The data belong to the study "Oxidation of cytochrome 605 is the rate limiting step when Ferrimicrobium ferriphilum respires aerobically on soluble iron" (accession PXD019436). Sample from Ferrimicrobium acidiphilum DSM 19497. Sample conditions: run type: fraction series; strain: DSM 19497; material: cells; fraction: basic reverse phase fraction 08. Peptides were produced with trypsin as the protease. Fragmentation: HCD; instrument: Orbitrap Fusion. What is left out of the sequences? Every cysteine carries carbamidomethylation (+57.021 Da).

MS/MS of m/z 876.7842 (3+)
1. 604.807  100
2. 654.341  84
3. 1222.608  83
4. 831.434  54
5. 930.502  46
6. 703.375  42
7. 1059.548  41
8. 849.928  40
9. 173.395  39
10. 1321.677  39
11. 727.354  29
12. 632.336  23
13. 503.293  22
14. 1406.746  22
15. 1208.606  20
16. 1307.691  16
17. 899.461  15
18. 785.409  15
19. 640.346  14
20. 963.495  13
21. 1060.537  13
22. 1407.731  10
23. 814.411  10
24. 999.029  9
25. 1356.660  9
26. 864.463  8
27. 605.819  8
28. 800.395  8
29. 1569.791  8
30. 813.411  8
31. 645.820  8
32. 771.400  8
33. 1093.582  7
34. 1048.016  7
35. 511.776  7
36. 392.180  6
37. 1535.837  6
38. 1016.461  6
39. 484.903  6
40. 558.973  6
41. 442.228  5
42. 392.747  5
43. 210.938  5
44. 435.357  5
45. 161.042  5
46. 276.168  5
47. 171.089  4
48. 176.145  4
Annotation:
- y2+, 276.168
- internal-VYE, 392.180
- y5+, 503.293
- b11++, 511.776
- b13++, 604.807
- y6+, 632.336
- b14-NH3++, 645.820
- b14++, 654.341
- y7+, 703.375
- b16++, 785.409
- y8-NH3+, 814.411
- y8+, 831.434
- b17++, 849.928
- b9+, 864.463
- b18++, 899.461
- y9+, 930.502
- b19++, 963.495
- y10+, 1059.548
- b12+, 1093.582
- b13+, 1208.606
- y11+, 1222.608
- y12+, 1321.677
- b15+, 1406.746
- b16+, 1569.791
Matches:
* PGARPQSGLSAADVVYEVQAEGGITR, firm
Mods: none
Precursor mass error: +0.2 ppm
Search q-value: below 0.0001
Protein: Putative lipoprotein YerB (yerB, A0A0D8FX20)
Location: 104-129
Taxon: Ferrimicrobium acidiphilum
Order not shown by the fragments: P1-L9, S10-A11, G22-I24, T25-R26